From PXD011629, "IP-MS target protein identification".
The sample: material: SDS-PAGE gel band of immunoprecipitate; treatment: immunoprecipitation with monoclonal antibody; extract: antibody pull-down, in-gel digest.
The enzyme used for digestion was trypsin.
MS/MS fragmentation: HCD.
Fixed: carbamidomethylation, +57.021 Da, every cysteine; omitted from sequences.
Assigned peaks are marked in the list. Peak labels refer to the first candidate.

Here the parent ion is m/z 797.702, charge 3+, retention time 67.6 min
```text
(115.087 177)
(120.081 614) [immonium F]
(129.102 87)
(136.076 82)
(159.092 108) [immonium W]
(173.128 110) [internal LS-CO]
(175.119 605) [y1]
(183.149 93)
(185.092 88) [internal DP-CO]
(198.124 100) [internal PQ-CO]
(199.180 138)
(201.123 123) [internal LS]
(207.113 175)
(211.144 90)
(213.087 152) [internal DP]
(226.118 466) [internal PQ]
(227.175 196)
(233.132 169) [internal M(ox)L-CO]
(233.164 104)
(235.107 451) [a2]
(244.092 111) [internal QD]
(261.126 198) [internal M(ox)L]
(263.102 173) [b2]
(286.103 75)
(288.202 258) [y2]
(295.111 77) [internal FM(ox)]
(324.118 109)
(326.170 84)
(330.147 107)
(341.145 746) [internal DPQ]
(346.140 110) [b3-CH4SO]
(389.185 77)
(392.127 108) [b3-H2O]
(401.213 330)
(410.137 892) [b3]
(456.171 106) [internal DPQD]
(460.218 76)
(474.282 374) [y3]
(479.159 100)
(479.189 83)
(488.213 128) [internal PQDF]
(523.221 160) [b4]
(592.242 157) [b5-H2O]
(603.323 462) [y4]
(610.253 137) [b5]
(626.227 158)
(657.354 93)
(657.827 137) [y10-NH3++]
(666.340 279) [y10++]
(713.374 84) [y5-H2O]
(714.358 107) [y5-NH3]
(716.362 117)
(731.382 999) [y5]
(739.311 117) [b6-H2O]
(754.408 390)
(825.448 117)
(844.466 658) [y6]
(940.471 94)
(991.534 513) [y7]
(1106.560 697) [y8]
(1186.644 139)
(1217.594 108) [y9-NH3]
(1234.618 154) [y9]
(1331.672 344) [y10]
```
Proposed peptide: DFM(ox)LSFSTDPQDFIQEWLR 0.99
Formula: C109H155N25O34S
Intensity explained: 78%
Bond coverage: 14 of 18
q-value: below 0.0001
Protein match: SWI/SNF-related matrix-associated actin-dependent regulator of chromatin subfamily D member 2 (SMARCD2, Q92925)